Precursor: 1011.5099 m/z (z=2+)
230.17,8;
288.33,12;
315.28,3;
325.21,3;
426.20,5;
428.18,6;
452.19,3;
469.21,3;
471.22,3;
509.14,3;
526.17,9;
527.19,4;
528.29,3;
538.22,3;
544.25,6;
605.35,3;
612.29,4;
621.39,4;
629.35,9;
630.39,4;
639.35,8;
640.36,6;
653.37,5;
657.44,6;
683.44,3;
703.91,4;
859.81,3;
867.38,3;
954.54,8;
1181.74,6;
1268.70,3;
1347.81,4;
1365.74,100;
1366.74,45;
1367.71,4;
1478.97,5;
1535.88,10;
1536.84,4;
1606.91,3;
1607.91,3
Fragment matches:
288.33: y(2) +IR
653.37: y(5) +YSD
867.38: y(7) +TL
954.54: y(8) +S
1181.74: y(10) +NI
1268.70: y(11) +S
1365.74: y(12) +P
683.44: y(12)²⁺
1478.97: y(13) +I
1535.88: y(14) +G
1606.91: y(15) +A
230.17: b(2) +TQ
544.25: b(6)
657.44: b(7) +I
1347.81: y(12)-H2O
469.21: b(5)-H2O
526.17: b(6)-H2O
639.35: b(7)-H2O
629.35: a(7)
1366.74: y(12)+i
1536.84: y(14)+i
1607.91: y(15)+i
Call: TQGQ[Deamidated]AGIPSNISTLYSDIR
Match confidence: likely
Other contenders: TQ[Deamidated]GQAGIPSNISTLYSDIR - long shot
Species: Ruminiclostridium cellulolyticum | Measured neutral mass: 2021.005 Da

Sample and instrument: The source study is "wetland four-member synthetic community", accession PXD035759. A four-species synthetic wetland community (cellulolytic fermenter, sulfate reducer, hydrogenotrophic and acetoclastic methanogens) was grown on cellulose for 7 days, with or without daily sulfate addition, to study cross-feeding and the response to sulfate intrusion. Experimental condition: organism: Ruminiclostridium cellulolyticum + Desulfovibrio vulgaris + Methanospirillum hungatei + Methanosaeta concilii; strain: H10 + Hildenborough + JF-1 + GP6; material: cells (quad-culture cell pellet); medium: modified VM medium with 10 g/L cellulose. Digestion: trypsin. MS2 spectra: HCD, acquired on LTQ Orbitrap Elite. Fragment m/z values are accurate only to about 0.5.